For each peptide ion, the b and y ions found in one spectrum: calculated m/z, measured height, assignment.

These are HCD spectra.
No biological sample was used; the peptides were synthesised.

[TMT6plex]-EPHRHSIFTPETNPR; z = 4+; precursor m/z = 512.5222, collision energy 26
272.172 : 5 y2
325.177 : 3 b6+++
357.182 : 100 y6++
359.213 : 10 b1
362.872 : 12 b7+++
375.216 : 1 b4++
386.215 : 6 y3
407.706 : 9 y7++
411.895 : 22 b8+++
443.746 : 2 b5++
445.577 : 32 b9+++
477.928 : 3 b10+++
487.262 : 40 y4
520.942 : 5 b11+++
543.804 : 41 b7++
554.625 : 1 b12+++
563.625 : 1 y14+++
616.305 : 17 y5
617.338 : 54 b8++
667.862 : 48 b9++
713.358 : 72 y6
780.910 : 3 b11++
814.405 : 4 y7
961.474 : 2 y8

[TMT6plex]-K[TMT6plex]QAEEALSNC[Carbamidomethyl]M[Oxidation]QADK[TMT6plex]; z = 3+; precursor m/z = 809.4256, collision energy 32
358.247 : 4 b2++
376.276 : 57 y1
393.766 : 6 b3++
419.221 : 4 y5++
458.287 : 15 b4++
491.303 : 43 y2
499.236 : 11 y6++
522.808 : 51 b5++
556.257 : 6 y7++
558.327 : 100 b6++
562.340 : 51 y3
587.428 : 6 b1
599.773 : 4 y8++
614.869 : 85 b7++
656.315 : 2 y9++
658.385 : 51 b8++
690.398 : 34 y4
715.406 : 32 b9++
795.422 : 38 b10++
837.434 : 26 y5
868.939 : 15 b11++
915.566 : 6 b4
932.969 : 15 b12++
968.487 : 9 b13++
997.464 : 13 y6
1026.000 : 11 b14++
1044.609 : 15 b5
1111.507 : 13 y7
1115.646 : 23 b6
1198.539 : 19 y8
1228.730 : 26 b7
1311.623 : 2 y9
1315.762 : 11 b8
1429.805 : 11 b9

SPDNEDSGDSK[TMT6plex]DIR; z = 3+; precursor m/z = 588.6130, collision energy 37
175.119 : 16 y1
185.092 : 16 b2
288.203 : 100 y2
300.119 : 9 b3
424.264 : 17 y5++
510.288 : 6 y7++
543.205 : 3 b5
553.804 : 23 y8++
611.317 : 18 y9++
675.839 : 13 y10++
732.860 : 21 y11++
790.373 : 32 y12++

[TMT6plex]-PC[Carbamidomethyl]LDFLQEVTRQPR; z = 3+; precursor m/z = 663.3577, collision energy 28
175.119 : 16 y1
272.172 : 9 y2
378.727 : 15 y6++
400.230 : 7 y3
443.249 : 3 y7++
600.338 : 3 b3
637.354 : 100 y10++
715.365 : 41 b4
794.921 : 4 b11++
858.951 : 8 b12++
862.433 : 18 b5
885.490 : 4 y7
907.477 : 6 b13++
975.517 : 8 b6
1232.618 : 5 b8

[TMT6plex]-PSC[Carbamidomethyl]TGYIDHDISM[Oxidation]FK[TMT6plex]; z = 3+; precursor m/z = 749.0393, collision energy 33
376.276 : 25 y1
414.255 : 1 b2
523.344 : 17 y2
561.794 : 10 y7++
619.308 : 2 y8++
630.798 : 14 b9++
670.380 : 7 y3
675.333 : 2 b4
688.311 : 100 b10++
732.355 : 14 b5
744.853 : 17 b11++
757.412 : 23 y4
788.369 : 8 b12++
861.887 : 2 b13++
870.496 : 10 y5
895.418 : 16 b6
985.523 : 8 y6
1008.502 : 10 b7
1123.529 : 25 b8

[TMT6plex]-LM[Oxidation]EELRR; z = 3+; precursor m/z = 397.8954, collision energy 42
166.114 : 5 y2++
175.119 : 100 y1
222.656 : 90 y3++
287.177 : 17 y4++
331.220 : 5 y2
343.254 : 72 b1
351.698 : 12 y5++
444.304 : 5 y3
490.290 : 5 b2
573.347 : 3 y4

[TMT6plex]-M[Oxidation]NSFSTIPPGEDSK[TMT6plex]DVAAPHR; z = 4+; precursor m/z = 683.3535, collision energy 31
175.119 : 5 y1
409.231 : 1 y3
536.616 : 5 y13+++
551.305 : 1 y5
568.967 : 72 y14+++
578.281 : 8 b3
605.349 : 6 y9++
640.344 : 1 y16+++
650.373 : 6 y6
725.349 : 10 b4
755.894 : 6 y12++
765.400 : 1 y7
804.421 : 28 y13++
812.381 : 4 b5
852.947 : 100 y14++
909.489 : 1 y15++
913.429 : 22 b6
1026.513 : 15 b7
1209.690 : 1 y9

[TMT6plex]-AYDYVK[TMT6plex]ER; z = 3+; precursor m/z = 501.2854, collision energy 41
175.119 : 100 y1
301.207 : 22 b1
304.162 : 6 y2
331.213 : 3 y3++
380.748 : 5 y4++
462.279 : 52 y5++
464.271 : 14 b2
519.793 : 3 y6++
579.298 : 95 b3
599.847 : 10 b6++
601.324 : 5 y7++
661.419 : 4 y3
664.369 : 16 b7++
742.361 : 30 b4
760.488 : 4 y4
841.429 : 10 b5
923.551 : 4 y5
1038.578 : 3 y6
1201.641 : 2 y7

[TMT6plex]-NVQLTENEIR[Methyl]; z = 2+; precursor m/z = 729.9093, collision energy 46
189.135 : 90 y1
302.219 : 26 y2
344.213 : 100 b1
431.261 : 3 y3
443.282 : 47 b2
545.304 : 11 y4
571.340 : 65 b3
674.347 : 3 y5
684.424 : 20 b4
775.394 : 3 y6
785.472 : 8 b5
888.479 : 3 y7
914.514 : 5 b6
1028.557 : 3 b7

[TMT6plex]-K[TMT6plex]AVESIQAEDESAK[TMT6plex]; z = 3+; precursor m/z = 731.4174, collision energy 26
294.218 : 2 b1++
329.736 : 3 b2++
376.276 : 22 y1
379.270 : 10 b3++
443.792 : 19 b4++
447.313 : 24 y2
487.308 : 24 b5++
489.751 : 2 y7++
534.345 : 39 y3
543.850 : 47 b6++
553.780 : 6 y8++
587.428 : 1 b1
607.879 : 100 b7++
643.398 : 70 b8++
658.465 : 1 b2
663.387 : 31 y4
707.919 : 59 b9++
757.534 : 2 b3
765.432 : 58 b10++
778.414 : 42 y5
829.954 : 43 b11++
873.470 : 19 b12++
886.576 : 4 b4
907.457 : 33 y6
908.988 : 10 b13++
973.608 : 5 b5
978.494 : 41 y7
1086.692 : 9 b6
1106.553 : 17 y8
1214.751 : 5 b7
1219.637 : 2 y9
1285.788 : 2 b8
1306.669 : 4 y10
1435.711 : 2 y11

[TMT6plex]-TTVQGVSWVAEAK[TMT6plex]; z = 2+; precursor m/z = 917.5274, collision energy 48
331.218 : 84 b1
376.276 : 38 y1
432.266 : 100 b2
447.313 : 35 y2
531.334 : 39 b3
576.355 : 10 y3
647.393 : 14 y4
659.393 : 34 b4
716.414 : 39 b5
746.461 : 5 y5
815.482 : 14 b6
902.514 : 12 b7
932.540 : 2 y6
1019.572 : 2 y7
1088.594 : 1 b8